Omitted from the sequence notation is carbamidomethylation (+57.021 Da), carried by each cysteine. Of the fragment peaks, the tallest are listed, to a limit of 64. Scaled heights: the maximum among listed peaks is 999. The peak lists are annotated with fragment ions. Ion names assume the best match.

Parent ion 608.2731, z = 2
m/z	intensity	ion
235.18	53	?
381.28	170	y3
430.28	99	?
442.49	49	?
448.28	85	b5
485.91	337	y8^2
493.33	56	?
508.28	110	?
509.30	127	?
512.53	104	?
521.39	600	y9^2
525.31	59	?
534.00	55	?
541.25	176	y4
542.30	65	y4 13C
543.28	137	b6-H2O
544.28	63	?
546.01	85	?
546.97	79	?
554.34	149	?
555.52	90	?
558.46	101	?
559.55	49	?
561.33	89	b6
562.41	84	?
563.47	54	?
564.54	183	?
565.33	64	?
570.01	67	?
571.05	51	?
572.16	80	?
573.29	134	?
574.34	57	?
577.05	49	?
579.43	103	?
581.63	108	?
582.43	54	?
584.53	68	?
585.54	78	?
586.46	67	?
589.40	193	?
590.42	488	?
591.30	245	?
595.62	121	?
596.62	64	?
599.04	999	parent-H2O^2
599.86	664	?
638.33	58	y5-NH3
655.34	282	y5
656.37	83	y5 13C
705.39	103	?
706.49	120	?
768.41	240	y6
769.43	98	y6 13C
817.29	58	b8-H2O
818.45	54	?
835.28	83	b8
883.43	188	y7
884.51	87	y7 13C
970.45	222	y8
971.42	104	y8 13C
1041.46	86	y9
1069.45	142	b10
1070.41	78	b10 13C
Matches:
* SSASDLNCPHK: confident, 99%
Theoretical neutral mass: 1214.5350 Da
Error: -2.7 ppm
Matched intensity: 49%
Cleavages seen: 8 of 10
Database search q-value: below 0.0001
Neutral mass: 1214.532 Da

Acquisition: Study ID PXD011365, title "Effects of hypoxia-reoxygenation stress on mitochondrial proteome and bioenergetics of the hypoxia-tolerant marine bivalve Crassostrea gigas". Organism(s): Magallana gigas. Conditions of this sample: material: gill mitochondria; extract: phosphoprotein-enriched mitochondrial proteins. Digest: trypsin. Low-resolution MS/MS; allow 0.5 m/z on fragment masses.